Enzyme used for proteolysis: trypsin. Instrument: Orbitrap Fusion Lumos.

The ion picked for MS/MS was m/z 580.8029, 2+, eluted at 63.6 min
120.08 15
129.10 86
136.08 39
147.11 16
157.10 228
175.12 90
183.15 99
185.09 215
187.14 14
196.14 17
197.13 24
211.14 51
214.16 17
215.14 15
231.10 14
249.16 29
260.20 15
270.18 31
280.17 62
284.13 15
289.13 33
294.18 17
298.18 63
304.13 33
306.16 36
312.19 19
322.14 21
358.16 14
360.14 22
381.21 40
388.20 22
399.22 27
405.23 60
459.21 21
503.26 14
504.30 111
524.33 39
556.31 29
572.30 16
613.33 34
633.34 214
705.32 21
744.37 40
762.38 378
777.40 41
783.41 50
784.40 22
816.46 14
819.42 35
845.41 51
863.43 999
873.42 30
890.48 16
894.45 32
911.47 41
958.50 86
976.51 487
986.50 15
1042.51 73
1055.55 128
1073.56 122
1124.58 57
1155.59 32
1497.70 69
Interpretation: SPLTEEVVMR [secure, 99%]
Formula: C49H85N13O17S; Calculated mass: 1159.5907 Da; Mass error: +0.5 ppm; Share of listed intensity explained: 80%; Backbone bonds with an ion: 9 of 9; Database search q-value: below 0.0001; Protein match: NADP-dependent oxidoreductase domain-containing protein (g.31496, A0A1B6EUT8); Protein positions: 206-215; Measured neutral mass: 1159.591 Da; Residues whose order the peaks leave open: none
Labelled peaks:
- 863.43: y7
- 976.51: y8
- 762.38: y6
- 157.10: a2
- 185.09: b2
- 633.34: y5
- 1055.55: y9-18
- 1073.56: y9
- 504.30: y4
- 183.15: int. PL-28
- 175.12: y1
- 958.50: y8-18
- 298.18: b3
- 280.17: b3-18
- 405.23: y3
- 845.41: y7-18
- 211.14: int. PL
- 381.21: b4-18
- 744.37: y6-18
- 306.16: y2
- 289.13: y2-17
- 270.18: a3
- 399.22: b4
- 197.13: int. LT-18
- 360.14: int. TEE
- 388.20: y3-17
- 459.21: int. TEEV
- 312.19: int. PLT
- 294.18: int. PLT-18
- 572.30: prec-17(2+)
- 215.14: int. LT
- 358.16: int. EEV
- 231.10: int. TE
- 187.14: int. LT-28